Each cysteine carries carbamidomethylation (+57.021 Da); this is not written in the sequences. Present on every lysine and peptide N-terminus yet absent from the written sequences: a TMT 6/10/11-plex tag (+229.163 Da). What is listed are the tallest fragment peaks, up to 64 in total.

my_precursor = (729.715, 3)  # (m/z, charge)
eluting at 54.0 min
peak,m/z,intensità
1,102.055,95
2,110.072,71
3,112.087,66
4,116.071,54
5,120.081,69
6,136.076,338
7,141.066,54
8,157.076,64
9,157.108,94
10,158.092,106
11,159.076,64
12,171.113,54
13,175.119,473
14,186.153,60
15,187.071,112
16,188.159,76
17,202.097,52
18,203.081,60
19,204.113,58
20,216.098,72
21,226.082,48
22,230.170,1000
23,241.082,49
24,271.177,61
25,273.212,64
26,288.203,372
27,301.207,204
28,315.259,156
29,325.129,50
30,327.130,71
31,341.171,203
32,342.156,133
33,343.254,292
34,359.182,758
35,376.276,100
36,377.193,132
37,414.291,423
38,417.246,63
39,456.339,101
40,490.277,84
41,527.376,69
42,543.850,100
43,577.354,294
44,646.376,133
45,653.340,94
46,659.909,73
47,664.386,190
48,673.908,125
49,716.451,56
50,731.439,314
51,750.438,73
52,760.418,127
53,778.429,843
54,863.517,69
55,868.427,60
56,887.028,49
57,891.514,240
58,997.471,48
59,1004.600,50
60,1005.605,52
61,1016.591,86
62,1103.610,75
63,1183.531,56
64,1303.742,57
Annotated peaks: 102.055 = immonium E, 112.087 = immonium R-17, 136.076 = immonium Y, 157.108 = y1-18, 158.092 = y1-17, 159.076 = int(GE-28), 171.113 = int(LG), 175.119 = y1, 187.071 = int(GE), 216.098 = int(NT), 230.170 = intact tag, 273.212 = a1, 301.207 = b1, 359.182 = y2-18, 377.193 = y2, 414.291 = b2, 490.277 = y3, 577.354 = b3, 646.376 = b4-18, 653.340 = y4, 664.386 = b4, 750.438 = a5, 760.418 = b5-18, 778.429 = b5, 863.517 = a6, 868.427 = y6, 891.514 = b6, 997.471 = y7, 1004.600 = b7, 1005.605 = b7 isotope, 1183.531 = y9
Possible sequences:
  ALYSNILGEENTYLW(ox)R (prob. 90%)
Modified residues: oxidation on W15
Formula: C97[13C]4H152N23[15N]O30
Calculated mass: 2186.1211 Da
Intensity explained: 66%
Bonds covered: 13 of 15
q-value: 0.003
Protein's organism: Mus musculus
Neutral mass: 2186.123 Da
Residues the ladder does not order: G8-E9, N11-T12

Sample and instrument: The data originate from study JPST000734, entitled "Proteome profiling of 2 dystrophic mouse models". Sample: Mus musculus. Conditions of this sample: strain: C57BL/6 background; material: tibialis anterior muscle; health: mixed: healthy and Duchenne muscular dystrophy models; multiplexed genotypes: wild type, mdx, mdx52 (3 mice each); fraction: IEF fraction 56. Protein digestion was performed with trypsin. Acquired on Q Exactive with HCD.